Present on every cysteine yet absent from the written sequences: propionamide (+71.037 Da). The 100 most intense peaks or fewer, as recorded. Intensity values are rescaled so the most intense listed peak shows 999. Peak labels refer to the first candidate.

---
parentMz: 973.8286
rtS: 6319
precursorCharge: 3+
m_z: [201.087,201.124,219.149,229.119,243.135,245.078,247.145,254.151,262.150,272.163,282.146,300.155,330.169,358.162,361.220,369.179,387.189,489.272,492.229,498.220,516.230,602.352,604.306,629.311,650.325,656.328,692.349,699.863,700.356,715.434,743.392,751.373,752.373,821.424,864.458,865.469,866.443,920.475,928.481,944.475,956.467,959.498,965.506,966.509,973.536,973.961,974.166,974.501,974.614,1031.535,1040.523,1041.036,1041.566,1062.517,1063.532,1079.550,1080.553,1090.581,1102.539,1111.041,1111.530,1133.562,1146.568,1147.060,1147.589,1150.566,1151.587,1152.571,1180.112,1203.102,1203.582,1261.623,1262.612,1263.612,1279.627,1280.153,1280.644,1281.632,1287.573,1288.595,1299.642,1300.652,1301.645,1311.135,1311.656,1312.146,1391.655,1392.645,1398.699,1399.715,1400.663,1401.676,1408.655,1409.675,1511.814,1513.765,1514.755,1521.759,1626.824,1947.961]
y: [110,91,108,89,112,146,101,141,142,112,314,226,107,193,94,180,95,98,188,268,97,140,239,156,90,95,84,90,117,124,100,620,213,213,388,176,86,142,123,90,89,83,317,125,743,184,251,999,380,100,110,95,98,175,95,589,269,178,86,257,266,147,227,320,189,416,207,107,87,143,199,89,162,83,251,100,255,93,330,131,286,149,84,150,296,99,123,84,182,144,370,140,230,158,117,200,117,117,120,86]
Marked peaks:
262.150: y2 +SR
361.220: y3 +V
604.306: y5 +NE
751.373: y6 +F
864.458: y7 +L
965.506: y8 +T
1079.550: y9 +N
1279.627: y11 +EA
1408.655: y12 +E
1521.759: y13 +L
245.078: b2 +ED
358.162: b3 +I
656.328: b6 +LNA
956.467: b9 +GDK
1299.642: b12 +LTE
650.325: b12++
1398.699: b13 +V
699.863: b13++
1511.814: b14 +L
1062.517: y9-NH3
1133.562: y10-NH3
1261.623: y11-H2O
1262.612: y11-NH3
1391.655: y12-NH3
866.443: y15-H2O++
330.169: a3
752.373: y6 iso1
865.469: y7 iso1
966.509: y8 iso1
1080.553: y9 iso1
1263.612: y11-NH3 iso1
1300.652: b12 iso1
1301.645: b12 iso2
Candidate sequences:
1. EDILNAGDKLTEVLEEANTLFNEVSR 99%
Theoretical neutral mass: 2918.4509 Da; Mass error: +4.5 ppm; Matched intensity: 34%; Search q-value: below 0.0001; From protein: Non-structural maintenance of chromosomes element 4 homolog A (NSMCE4A, Q9NXX6); Protein positions: 101-126; Measured neutral mass: 2918.464 Da; Order taken from the database: E1-D2, L4-A6, G7-K9, L10-E12, E16-A17, N22-E23, S25-R26

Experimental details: The sample was prepared from Homo sapiens. Protease for the digest: trypsin. The instrument was Q Exactive HF, and the fragmentation method was HCD.